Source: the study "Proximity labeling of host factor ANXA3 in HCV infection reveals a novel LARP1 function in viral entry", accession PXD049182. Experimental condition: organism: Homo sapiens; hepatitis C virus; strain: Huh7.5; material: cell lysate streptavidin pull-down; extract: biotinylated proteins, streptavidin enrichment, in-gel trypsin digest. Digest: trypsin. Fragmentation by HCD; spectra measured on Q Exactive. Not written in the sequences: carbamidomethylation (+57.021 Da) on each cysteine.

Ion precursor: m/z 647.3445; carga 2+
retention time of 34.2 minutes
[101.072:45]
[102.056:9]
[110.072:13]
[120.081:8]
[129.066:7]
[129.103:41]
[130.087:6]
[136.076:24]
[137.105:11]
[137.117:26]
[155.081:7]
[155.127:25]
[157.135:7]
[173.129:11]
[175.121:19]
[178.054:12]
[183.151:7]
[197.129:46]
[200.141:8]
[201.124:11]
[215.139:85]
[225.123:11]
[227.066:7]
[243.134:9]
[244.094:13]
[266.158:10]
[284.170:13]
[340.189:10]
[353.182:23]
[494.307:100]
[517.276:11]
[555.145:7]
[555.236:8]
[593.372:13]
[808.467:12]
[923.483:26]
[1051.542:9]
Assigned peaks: 155.13 (y1 +K[Label:13C(6)15N(2)]), 284.17 (y2 +E), 494.31 (y4 +PL), 593.37 (y5 +V), 808.47 (y7 +SQ), 1051.54 (y9 +QD), 243.13 (b2 +EI), 137.12 (y1-H2O), 266.16 (y2-H2O), 517.28 (y9-H2O²⁺), 225.12 (b2-H2O), 353.18 (b3-H2O), 555.24 (b5-H2O), 102.06 (a1), 215.14 (a2), 197.13 (int(VP)), 244.09 (int(QD)), 340.19 (int(PLE)), 101.07 (Imm-Q)
Best hit: EIQDSQVPLEK[Label:13C(6)15N(2)]
Certainty: 99%
Mods: a heavy SILAC label on K11
Monoisotopic mass: 1292.6703 Da
Precursor error: +3.2 ppm
Explained intensity: 67%
Bonds covered: 6 of 10
Protein match: Nestin (NES, P48681)
Residues: 533-543
Neutral mass: 1292.674 Da
Residues the ladder does not order: E1-I2, Q3-D4, S5-Q6, P8-L9